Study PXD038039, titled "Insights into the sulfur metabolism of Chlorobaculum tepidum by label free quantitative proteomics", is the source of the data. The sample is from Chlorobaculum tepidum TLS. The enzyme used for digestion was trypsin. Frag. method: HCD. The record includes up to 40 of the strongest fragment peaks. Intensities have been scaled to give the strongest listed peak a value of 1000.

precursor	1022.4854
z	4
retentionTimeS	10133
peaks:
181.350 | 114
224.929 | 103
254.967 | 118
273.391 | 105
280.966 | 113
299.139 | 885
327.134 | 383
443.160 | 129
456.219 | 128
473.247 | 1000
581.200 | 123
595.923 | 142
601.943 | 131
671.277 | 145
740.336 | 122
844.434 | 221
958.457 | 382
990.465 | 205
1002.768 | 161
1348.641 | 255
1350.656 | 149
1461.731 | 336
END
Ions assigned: 473.247 y4 | 844.434 y7 | 1348.641 y11 | 1461.731 y12 | 1350.656 y24²⁺ | 327.134 b2 | 456.219 y4-NH3 | 299.139 a2
Top candidate: YYFTSESVSEGHPDKVADQISDAVLDEFIKQDPNSR
P(correct): 0.60
Other contenders: none in contention